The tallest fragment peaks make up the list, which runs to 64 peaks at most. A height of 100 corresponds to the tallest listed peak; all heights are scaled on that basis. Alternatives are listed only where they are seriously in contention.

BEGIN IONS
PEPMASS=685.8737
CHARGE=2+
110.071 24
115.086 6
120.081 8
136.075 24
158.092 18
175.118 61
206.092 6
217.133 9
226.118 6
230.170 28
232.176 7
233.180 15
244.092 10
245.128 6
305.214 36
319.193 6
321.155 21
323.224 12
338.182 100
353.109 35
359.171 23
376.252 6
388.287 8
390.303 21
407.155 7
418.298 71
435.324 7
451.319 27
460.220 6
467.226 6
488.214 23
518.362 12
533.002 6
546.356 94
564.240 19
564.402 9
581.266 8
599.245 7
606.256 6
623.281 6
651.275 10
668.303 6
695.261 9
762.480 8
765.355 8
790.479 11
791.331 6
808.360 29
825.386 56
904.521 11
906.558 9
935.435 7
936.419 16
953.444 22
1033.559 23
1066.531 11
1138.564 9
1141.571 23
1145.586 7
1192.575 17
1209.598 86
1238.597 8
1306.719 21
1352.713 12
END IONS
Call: [TMTpro]-LQPFNEYR [firm]
Mass error: +1.0 ppm | Matched intensity: 63% | Bond coverage: 6 of 7 | Organism: Mus musculus | Precursor neutral mass: 1369.733 Da | Stretches of unproven order: P3-F4
Fragment ions: 175.118 (y1) | 338.182 (y2) | 467.226 (y3) | 581.266 (y4) | 825.386 (y6) | 953.444 (y7) | 418.298 (b1) | 546.356 (b2) | 790.479 (b4) | 904.521 (b5) | 1033.559 (b6) | 158.092 (y1-NH3) | 321.155 (y2-NH3) | 564.240 (y4-NH3) | 808.360 (y6-NH3) | 935.435 (y7-H2O) | 936.419 (y7-NH3) | 390.303 (a1) | 518.362 (a2) | 762.480 (a4) | 217.133 (int. PF-CO) | 226.118 (int. QP) | 244.092 (int. NE) | 245.128 (int. PF) | 359.171 (int. PFN) | 407.155 (int. NEY) | 488.214 (int. PFNE) | 651.275 (int. PFNEY) | 120.081 (immonium F) | 136.075 (immonium Y) | 305.214 (cleaved tag)

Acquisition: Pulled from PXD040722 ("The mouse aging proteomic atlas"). The sample analysed here came from Mus musculus. Sample conditions: strain: C57BL/6J; genotype: wild type; mixed in run: ages 6, 15, 24 and 30 months. Peptides were generated by digestion with trypsin. Note that the instrument was Orbitrap Fusion Lumos.